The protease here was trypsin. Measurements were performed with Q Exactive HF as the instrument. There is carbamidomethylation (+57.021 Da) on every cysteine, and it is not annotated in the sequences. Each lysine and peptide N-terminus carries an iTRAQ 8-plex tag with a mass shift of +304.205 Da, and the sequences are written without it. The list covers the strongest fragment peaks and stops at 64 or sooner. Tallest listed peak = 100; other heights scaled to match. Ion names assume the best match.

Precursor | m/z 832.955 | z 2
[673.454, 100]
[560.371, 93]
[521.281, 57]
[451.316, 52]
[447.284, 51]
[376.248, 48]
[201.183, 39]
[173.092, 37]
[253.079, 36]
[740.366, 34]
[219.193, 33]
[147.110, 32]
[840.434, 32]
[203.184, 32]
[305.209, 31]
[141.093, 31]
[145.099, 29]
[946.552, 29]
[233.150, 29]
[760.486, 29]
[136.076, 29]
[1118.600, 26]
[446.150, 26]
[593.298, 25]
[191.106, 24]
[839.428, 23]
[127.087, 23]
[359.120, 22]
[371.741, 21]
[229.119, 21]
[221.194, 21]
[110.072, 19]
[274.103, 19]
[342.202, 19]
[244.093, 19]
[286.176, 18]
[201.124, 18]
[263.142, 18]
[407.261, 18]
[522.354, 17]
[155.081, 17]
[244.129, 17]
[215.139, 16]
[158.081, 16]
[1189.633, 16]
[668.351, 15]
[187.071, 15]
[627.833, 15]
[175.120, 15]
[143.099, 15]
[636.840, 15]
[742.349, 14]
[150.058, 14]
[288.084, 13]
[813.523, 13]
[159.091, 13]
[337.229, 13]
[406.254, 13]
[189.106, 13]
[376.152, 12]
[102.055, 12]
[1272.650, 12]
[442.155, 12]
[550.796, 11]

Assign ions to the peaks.
mz,ion
215.139,y(2)-18
233.150,y(2)
244.093,int ADG
244.129,int ATA
274.103,int SAD
286.176,y(3)-18
288.084,int DGD
359.120,int ADGD
376.248,b(1)
447.284,b(2)
560.371,b(3)
673.454,b(4)
760.486,b(5)
813.523,b(6)-18
946.552,b(7)
1118.600,b(9)
1189.633,b(10)

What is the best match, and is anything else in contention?
1) AAIISADGDATAATL (99%)

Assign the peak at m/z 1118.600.
m/z: 1118.600 | Ion: b(9) | Description: the first 9 residues (AAIISADGD), charge 1+

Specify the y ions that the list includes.
y2.